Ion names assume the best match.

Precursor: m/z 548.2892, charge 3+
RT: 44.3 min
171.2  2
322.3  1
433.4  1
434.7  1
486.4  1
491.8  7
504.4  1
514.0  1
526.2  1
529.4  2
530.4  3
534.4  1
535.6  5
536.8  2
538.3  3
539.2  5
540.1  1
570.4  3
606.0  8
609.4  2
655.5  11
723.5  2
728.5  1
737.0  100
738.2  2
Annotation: 737.0 [y13²⁺]; 655.5 [y12²⁺]; 606.0 [y11²⁺]; 491.8 [y13³⁺]; 570.4 [y10²⁺]
Plausible peptides:
1. AVYVALQSLDNNHAK (confidence 0.90)
Modifications: none | Chemical formula: C72H115N21O23 | Precursor mass error: -1.0 ppm | Bonds covered: 4 of 14

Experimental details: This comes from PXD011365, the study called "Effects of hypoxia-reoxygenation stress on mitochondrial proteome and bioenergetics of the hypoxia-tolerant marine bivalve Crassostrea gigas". Taxonomy: Magallana gigas. Proteins were digested with trypsin. The experiment used CID for fragmentation. The fragment scans are low resolution (about ±0.5 m/z).